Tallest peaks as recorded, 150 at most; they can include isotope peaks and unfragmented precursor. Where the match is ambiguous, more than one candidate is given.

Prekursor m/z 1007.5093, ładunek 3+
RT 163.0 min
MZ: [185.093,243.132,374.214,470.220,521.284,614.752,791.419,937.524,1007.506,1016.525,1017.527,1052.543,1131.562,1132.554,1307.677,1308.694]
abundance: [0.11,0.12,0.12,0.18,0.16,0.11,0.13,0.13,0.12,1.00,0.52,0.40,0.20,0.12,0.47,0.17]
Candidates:
1. LGFAVAH(cam)AIDPSAPSVADLDPQAQAFAQR, probability 0.35
Peak annotations: 374.214 is y3, 521.284 is y4, 791.419 is y7, 1016.525 is y9, 1131.562 is y10, 937.524 is b9, 1052.543 is b10, 1307.677 is b13, 1007.506 is precursor 3+, 185.093 is PS internal, 1017.527 is y9 M+1

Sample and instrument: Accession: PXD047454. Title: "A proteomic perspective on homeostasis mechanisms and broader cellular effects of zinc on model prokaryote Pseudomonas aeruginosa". Organism: Pseudomonas aeruginosa PAO1. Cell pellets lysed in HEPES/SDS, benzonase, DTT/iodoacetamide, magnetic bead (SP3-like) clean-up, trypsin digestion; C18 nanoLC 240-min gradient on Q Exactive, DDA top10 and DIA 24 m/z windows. The sample: material: cells; medium: M9 minimal medium; time: 16 h (mid-log phase). Proteins were subjected to digestion with trypsin. Spectrometer: Q Exactive.